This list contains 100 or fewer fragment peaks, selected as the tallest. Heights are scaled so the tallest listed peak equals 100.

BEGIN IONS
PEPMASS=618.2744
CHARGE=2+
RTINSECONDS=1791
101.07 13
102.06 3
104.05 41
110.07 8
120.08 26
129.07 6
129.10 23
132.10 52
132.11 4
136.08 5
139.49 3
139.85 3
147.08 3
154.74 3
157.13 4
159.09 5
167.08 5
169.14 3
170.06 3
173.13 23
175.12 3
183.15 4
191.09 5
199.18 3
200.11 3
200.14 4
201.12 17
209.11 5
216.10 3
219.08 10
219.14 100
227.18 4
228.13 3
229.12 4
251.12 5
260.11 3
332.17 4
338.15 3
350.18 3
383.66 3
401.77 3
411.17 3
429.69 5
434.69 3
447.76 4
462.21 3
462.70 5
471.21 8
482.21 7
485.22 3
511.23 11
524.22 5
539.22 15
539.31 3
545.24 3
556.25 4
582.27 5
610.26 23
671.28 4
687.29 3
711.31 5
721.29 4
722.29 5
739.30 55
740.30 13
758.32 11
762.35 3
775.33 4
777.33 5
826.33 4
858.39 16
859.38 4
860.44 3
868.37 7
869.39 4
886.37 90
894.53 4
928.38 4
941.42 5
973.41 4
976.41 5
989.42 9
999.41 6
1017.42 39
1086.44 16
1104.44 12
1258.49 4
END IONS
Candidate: GASDAHAEFMSL
Confidence in the match: secure
Modified residues: none | Calculated monoisotopic mass: 1234.5288 Da | Intensity explained: 68% | Cleavages seen: 8 of 11 | Protein: M18 family aminopeptidase (SAMN02745219_00808, A0A1M6D3I5) | Order not fixed by the main ion series: G1-A2, D4-H6
Assignments: 219.14 -> y2 | 886.37 -> b9 | 739.30 -> b8 | 132.10 -> y1 | 104.05 -> immonium M | 1017.42 -> b10 | 120.08 -> immonium F | 610.26 -> b7 | 201.12 -> y2-H2O | 1086.44 -> b11-H2O | 539.22 -> b6 | 101.07 -> a2 | 1104.44 -> b11 | 511.23 -> a6 | 219.08 -> int. MS | 989.42 -> a10 | 110.07 -> immonium H | 868.37 -> b9-H2O | 129.07 -> b2 | 999.41 -> b10-H2O | 582.27 -> a7 | 209.11 -> int. AH | 191.09 -> int. MS-CO | 711.31 -> a8 | 721.29 -> b8-H2O | 332.17 -> y3-H2O | 102.06 -> immonium E | 434.69 -> b9-H2O²⁺ | 216.10 -> b3 | 350.18 -> y3 | 545.24 -> y10-H2O²⁺

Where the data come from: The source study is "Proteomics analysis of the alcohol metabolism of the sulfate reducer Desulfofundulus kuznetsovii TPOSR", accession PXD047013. Organism of origin: Desulfofundulus sp. TPOSR. The sample: strain: TPOSR (DSM 110707); genome: GCF_011393055.1; material: cells; treatment: methanol (20 mM) as electron donor; time: mid-exponential phase. Protein digestion was performed with trypsin. The fragmentation method was HCD, and the measurements were made on Orbitrap Exploris 480.